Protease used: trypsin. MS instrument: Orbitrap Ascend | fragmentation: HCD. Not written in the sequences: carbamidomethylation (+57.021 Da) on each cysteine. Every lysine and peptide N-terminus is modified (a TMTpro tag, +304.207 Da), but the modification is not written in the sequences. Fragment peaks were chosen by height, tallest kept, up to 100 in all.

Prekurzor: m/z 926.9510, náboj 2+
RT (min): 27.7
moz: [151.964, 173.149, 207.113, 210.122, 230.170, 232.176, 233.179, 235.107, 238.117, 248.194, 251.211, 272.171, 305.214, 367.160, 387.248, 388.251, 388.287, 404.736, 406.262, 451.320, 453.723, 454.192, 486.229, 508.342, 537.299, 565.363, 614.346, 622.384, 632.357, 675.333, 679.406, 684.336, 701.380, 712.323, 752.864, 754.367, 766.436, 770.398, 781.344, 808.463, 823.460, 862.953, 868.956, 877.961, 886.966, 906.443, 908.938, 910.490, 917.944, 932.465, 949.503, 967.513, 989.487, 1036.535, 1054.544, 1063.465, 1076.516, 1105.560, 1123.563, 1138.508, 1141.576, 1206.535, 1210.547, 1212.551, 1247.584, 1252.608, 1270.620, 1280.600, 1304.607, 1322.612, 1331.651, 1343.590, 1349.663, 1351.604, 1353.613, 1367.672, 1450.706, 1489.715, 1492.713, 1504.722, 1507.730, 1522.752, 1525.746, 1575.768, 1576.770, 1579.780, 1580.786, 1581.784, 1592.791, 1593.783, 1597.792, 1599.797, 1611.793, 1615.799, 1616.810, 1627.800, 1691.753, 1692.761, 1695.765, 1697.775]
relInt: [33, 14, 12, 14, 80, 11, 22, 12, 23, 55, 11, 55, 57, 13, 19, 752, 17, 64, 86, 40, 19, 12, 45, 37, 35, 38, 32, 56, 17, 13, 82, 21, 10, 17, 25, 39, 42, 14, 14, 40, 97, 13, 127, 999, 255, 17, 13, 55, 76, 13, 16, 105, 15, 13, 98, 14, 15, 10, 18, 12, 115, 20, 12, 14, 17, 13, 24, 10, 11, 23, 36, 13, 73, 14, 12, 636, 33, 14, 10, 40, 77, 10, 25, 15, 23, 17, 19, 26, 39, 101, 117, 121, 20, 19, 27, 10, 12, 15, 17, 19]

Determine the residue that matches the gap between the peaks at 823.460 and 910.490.
The gap is 87.030, which matches serine (S), residue mass 87.032.

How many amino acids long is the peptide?
Its length is 14 residues.

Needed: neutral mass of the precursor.
1851.887 Da. Working: subtract the proton mass 1.00728 from the m/z, then multiply by 2.

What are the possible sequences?
T[Phospho]PESSGSGSGGGGK, 99%

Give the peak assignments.
877.96 is prec-H3PO4^2, 1367.67 is y13, 1141.58 is y11, 967.51 is y9, 1054.54 is y10, 823.46 is y7, 679.41 is y5, 917.94 is prec-H2O^2, 1349.66 is y13-H2O, 305.21 is cleaved tag, 622.38 is y4, 910.49 is y8, 486.23 is b1, 766.44 is y6, 451.32 is y1, 565.36 is y3, 508.34 is y2, 614.35 is b3-H3PO4, 1270.62 is y12, 684.34 is y13^2, 1123.56 is y11-H2O, 712.32 is b3, 1247.58 is b12-H3PO4, 949.50 is y9-H2O, 989.49 is b8-H3PO4, 1076.52 is b9-H3PO4, 781.34 is b4-H2O, 1036.54 is y10-H2O, 1252.61 is y12-H2O, 932.47 is b7-H3PO4, 675.33 is y13-H2O^2, 1304.61 is b13-H3PO4, 701.38 is b4-H3PO4

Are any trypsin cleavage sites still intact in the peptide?
No missed cleavages.

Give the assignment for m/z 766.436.
The peak at m/z 766.436 comes from y6, that is, the last 6 residues (SGGGGK), charge 1+.

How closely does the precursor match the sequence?
The calculated m/z comes out at 926.9503, for an error of +0.7 ppm.